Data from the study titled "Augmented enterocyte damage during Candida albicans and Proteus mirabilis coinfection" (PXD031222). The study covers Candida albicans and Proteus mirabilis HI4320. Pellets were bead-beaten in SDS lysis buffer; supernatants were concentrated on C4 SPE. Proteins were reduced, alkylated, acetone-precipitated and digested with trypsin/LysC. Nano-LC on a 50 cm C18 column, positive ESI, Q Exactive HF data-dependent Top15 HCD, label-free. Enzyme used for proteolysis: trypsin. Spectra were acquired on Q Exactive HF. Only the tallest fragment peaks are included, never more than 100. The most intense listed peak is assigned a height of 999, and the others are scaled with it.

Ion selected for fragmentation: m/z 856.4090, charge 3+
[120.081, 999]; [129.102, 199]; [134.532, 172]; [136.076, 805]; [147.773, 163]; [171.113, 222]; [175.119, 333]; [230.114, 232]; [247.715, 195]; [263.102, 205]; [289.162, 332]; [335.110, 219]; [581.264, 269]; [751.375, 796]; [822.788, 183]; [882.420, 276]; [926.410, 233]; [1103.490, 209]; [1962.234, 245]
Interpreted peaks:
m/z 175.119: y1 +R
m/z 289.162: y2 +N
m/z 581.264: y4 +YE
m/z 751.375: y6 +GL
m/z 882.420: y7 +M
m/z 171.113: internal GL
m/z 263.102: internal FD
m/z 120.081: imm F
m/z 136.076: imm Y
Interpretation: AALSEGLEVYGIFDGYMGLYENR, probability 0.60
Neutral mass: 2566.205 Da